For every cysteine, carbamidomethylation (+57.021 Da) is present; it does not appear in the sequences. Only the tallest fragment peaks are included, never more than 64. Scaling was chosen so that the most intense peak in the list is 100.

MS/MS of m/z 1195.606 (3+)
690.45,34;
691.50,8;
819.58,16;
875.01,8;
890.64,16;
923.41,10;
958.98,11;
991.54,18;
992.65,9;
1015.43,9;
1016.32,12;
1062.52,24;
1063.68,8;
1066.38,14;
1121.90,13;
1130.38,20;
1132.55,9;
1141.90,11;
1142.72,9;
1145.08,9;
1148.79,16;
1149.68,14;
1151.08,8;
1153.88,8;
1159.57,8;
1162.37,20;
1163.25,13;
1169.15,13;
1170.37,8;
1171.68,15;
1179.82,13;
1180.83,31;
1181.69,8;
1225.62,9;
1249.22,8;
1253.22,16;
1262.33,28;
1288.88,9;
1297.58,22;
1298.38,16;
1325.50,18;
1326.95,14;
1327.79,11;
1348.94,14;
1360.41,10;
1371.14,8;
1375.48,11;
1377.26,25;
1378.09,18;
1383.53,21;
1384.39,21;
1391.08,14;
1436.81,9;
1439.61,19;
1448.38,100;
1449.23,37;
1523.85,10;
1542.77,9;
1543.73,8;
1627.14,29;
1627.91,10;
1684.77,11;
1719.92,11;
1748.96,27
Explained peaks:
| m/z | ion |
|---|---|
| 690.45 | y6 |
| 819.58 | y7 |
| 890.64 | y8 |
| 991.54 | y9 |
| 1062.52 | y10 |
| 1225.62 | y11 |
| 1326.95 | y12 |
| 1132.55 | b9 |
| 958.98 | b17^2 |
| 1066.38 | b19^2 |
| 1130.38 | b20^2 |
| 1180.83 | b21^2 |
| 1262.33 | b22^2 |
| 1448.38 | b26^2 |
| 1627.14 | b29^2 |
| 1684.77 | b30^2 |
| 1719.92 | b31^2 |
| 1436.81 | y13-H2O |
| 1542.77 | b13-H2O |
| 1171.68 | b21-H2O^2 |
| 1253.22 | b22-H2O^2 |
| 1288.88 | b23-H2O^2 |
| 691.50 | y6+i |
| 992.65 | y9+i |
| 1063.68 | y10+i |
| 1327.79 | y12+i |
Possible identities: {"VKVENHYDFQ[+0.9840]DIASVVALTQTYATAEPFIDAK": 0.45, "VKVEN[+0.9840]HYDFQDIASVVALTQTYATAEPFIDAK": 0.20}

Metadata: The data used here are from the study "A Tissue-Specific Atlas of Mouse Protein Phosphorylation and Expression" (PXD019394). Biological source: Mus musculus. Conditions of this sample: run type: fraction series; material: brain; extract: whole proteome, in-gel tryptic digest; fraction: 7. Protein digestion was performed with trypsin. Spectra were acquired by CID fragmentation; the instrument was LTQ Orbitrap. Fragments were measured at unit resolution, so match them within 0.5 m/z.